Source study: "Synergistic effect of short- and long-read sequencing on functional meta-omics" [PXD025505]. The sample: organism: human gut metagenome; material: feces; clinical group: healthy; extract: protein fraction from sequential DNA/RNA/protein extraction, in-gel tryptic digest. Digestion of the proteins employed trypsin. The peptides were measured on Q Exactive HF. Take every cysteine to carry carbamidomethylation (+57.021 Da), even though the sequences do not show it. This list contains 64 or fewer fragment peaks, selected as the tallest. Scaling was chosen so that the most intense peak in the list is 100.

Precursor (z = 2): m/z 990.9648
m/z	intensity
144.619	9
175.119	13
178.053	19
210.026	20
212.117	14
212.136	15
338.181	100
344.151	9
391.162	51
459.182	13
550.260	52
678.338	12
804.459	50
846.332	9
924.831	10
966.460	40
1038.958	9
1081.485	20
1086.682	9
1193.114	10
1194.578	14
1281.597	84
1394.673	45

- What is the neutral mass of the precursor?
  1979.915 Da. Working: subtract the proton mass 1.00728 from the m/z, then multiply by 2.

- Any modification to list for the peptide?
  No.

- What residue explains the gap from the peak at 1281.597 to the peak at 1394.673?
  The gap is 113.076, which matches leucine or isoleucine (L/I), residue mass 113.084.

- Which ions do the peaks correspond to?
  - 175.119: y1
- 338.181: y2
- 459.182: b5
- 550.260: y4
- 966.460: y8
- 1081.485: y9
- 1194.578: y10
- 1281.597: y11
- 1394.673: y12

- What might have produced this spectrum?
  SGNEAQISIDSNSKPDYR
Certainty: almost certain